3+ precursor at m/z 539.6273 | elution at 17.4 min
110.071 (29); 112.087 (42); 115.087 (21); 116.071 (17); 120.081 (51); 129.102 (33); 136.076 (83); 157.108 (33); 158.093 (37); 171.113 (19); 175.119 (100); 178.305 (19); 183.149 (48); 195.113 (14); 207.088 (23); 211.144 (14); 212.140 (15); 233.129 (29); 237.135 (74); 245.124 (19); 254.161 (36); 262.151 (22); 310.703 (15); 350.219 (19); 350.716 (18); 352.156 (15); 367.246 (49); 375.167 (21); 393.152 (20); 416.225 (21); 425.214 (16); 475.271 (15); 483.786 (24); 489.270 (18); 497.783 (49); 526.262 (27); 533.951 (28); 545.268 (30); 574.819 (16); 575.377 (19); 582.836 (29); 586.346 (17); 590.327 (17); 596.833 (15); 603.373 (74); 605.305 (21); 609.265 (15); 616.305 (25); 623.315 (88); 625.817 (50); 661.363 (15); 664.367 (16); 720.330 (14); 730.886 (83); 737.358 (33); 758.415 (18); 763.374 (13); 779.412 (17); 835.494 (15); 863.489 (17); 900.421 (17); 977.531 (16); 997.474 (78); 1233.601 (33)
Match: RPIPRPYNPTYSR (confidence 99%)
Chemical formula: C73H113N23O19
Error: +1.1 ppm
Cleavages seen: 11 of 12
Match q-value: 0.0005
Neutral mass: 1615.860 Da
Order not fixed by the main ion series: P4-R5
Ion assignments:
112.087 → Imm-R-NH3
136.076 → Imm-Y
157.108 → y1-H2O
158.093 → y1-NH3
175.119 → y1
183.149 → int. PI-CO
211.144 → int. PI
237.135 → b2-NH3
245.124 → y2-NH3
254.161 → b2
262.151 → y2
310.703 → b5++
350.219 → b3-NH3
350.716 → b6-NH3++
367.246 → b3
375.167 → int. PYN
425.214 → y3
489.270 → b8-NH3++
497.783 → b8++
526.262 → y4
533.951 → precursor-NH3+++
596.833 → b10++
603.373 → b5-NH3
605.305 → y5-H2O
623.315 → y5
625.817 → y10++
720.330 → y6-NH3
730.886 → y12++
737.358 → y6
863.489 → b7-NH3
900.421 → y7
977.531 → b8-NH3
997.474 → y8
1233.601 → y10-NH3

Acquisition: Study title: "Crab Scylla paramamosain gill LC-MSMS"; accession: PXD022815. The sample comes from Scylla paramamosain. For digestion, trypsin was used. Peptides were fragmented with HCD and the spectra were recorded on Orbitrap Fusion Lumos.